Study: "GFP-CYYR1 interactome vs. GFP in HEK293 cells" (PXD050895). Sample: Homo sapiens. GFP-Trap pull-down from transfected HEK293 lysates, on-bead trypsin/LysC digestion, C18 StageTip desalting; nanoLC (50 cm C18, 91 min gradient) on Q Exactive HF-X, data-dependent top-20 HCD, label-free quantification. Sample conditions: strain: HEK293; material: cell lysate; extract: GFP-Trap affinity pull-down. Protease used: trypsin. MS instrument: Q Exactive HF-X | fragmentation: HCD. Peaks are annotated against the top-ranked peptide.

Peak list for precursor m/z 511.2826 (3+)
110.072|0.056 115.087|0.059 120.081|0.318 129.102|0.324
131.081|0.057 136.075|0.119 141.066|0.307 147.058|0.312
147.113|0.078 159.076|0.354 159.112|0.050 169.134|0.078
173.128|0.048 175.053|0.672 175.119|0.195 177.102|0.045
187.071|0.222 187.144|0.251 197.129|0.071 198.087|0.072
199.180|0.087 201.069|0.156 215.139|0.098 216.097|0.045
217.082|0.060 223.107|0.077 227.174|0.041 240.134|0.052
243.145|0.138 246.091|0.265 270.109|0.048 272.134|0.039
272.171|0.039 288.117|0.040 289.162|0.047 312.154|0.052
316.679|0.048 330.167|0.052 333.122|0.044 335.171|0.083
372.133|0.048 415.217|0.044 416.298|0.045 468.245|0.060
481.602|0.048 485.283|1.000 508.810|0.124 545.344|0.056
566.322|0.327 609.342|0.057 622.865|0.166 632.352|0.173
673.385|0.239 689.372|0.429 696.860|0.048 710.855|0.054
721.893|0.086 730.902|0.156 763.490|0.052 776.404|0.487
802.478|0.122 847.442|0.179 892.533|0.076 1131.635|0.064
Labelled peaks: 147.11 [y1], 416.30 [y3], 545.34 [y4], 802.48 [y6], 508.81 [y8²⁺], 1131.64 [y9], 566.32 [y9²⁺], 622.87 [y10²⁺], 673.39 [y11²⁺], 730.90 [y12²⁺], 187.07 [b2], 288.12 [b3], 129.10 [y1-H2O], 721.89 [y12-H2O²⁺], 270.11 [b3-H2O], 159.08 [a2], 312.15 [int(DTI-H2O)], 330.17 [int(DTI)]
Putative peptide: ADTIDTIEKEIRK - 99%
Share of listed intensity explained: 27% | Precursor neutral mass: 1530.826 Da